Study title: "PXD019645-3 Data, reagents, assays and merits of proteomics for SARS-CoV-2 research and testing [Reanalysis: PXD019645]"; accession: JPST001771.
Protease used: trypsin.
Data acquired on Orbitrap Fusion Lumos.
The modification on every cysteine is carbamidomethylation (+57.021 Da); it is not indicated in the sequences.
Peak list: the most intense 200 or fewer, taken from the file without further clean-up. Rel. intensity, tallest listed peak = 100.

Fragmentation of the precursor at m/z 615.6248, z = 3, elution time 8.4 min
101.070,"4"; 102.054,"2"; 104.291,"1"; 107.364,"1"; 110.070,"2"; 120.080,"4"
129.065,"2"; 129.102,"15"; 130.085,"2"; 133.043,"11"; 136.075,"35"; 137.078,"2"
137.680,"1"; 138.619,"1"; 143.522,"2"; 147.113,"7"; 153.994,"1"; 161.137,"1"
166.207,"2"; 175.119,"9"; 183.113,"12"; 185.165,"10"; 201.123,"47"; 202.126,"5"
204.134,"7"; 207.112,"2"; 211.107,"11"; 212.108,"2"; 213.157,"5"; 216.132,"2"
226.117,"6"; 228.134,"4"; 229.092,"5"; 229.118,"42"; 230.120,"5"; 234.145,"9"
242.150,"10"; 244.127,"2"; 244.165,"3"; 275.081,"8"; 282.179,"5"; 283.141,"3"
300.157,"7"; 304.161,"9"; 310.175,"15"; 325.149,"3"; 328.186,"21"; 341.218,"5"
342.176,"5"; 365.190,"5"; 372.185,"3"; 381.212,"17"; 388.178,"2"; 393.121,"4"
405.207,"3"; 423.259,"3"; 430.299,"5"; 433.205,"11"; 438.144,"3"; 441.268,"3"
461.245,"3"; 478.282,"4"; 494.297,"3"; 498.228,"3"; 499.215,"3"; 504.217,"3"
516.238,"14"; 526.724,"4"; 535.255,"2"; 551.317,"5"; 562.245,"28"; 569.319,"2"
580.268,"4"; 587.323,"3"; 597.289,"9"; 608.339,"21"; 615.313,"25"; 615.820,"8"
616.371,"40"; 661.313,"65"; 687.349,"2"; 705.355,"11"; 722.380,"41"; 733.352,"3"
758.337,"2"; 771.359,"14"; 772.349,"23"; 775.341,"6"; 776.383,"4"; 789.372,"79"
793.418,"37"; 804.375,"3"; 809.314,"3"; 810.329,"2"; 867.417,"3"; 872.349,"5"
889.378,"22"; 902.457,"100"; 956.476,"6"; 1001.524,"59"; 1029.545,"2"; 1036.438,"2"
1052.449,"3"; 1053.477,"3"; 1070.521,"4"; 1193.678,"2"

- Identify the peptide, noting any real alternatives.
  DKGSQVCNYANGGLFSK (confidence 99%)

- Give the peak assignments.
  101.07 immonium Q, 120.08 immonium F, 129.10 y1-H2O, 130.09 y1-NH3, 133.04 immonium C(cam), 136.08 immonium Y, 137.08 immonium Y iso1, 147.11 y1, 216.13 a2, 226.12 b2-H2O, 228.13 int GGL, 229.09 int NGG, 234.15 y2, 244.13 b2, 283.14 b3-H2O, 342.18 int NGGL, 372.19 int GSQV, 381.21 y3, 388.18 b4, 438.14 int CNY, 494.30 y4, 498.23 b5-H2O, 499.22 b5-NH3, 516.24 b5, 526.72 b9²⁺, 551.32 y5, 562.25 b10²⁺, 597.29 b6-H2O, 608.34 y6, 705.36 y7-NH3, 722.38 y7, 775.34 b7, 776.38 y8-NH3, 793.42 y8, 872.35 b8-NH3, 889.38 b8, 956.48 y9, 1052.45 b9, 1053.48 y10-NH3, 1070.52 y10

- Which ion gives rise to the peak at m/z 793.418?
  At m/z 793.418 the ion is y8, which denotes the last 8 residues (ANGGLFSK), charge 1+.

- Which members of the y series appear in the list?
  y1, y2, y3, y4, y5, y6, y7, y8, y9 and y10.

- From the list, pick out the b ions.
  b2, b4, b5, b7, b8, b9 and b10.

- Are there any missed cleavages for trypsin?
  Yes: after K2 (1 in all).